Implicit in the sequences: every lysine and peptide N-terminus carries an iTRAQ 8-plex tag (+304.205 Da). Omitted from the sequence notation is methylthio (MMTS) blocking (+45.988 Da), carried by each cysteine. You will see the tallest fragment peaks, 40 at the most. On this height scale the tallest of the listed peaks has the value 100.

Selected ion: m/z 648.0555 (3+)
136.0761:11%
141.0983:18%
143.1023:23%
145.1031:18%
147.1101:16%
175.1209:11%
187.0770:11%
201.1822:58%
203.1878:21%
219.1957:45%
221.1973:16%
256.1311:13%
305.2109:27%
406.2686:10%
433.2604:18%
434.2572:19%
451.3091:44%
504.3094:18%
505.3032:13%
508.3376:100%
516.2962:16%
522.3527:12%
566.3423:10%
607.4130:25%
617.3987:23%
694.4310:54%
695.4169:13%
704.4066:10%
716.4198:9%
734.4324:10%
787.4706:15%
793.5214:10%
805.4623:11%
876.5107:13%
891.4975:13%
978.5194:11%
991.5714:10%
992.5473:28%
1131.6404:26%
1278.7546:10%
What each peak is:
mz,ion
508.3376,y2 +GK
607.4130,y3 +V
694.4310,y4 +S
793.5214,y5 +V
504.3094,b2 +QA
617.3987,b3 +L
805.4623,b5 +ST
876.5107,b6 +A
787.4706,b5-H2O
1131.6404,b9-H2O
305.2109,tag ion
Plausible peptides: {"QALSTATATVSVGK": "secure"}
Chemical formula: C70[13C]14H148N22[15N]2O27 | Precursor error: +4.7 ppm | Explained intensity: 38% | Cleavages seen: 8 of 13 | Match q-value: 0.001

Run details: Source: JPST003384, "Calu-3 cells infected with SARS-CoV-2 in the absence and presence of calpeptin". Sampled organism(s): Homo sapiens. Experimental condition: strain: Calu-3; material: cells. Proteins were digested with trypsin. Data were collected on TripleTOF 5600.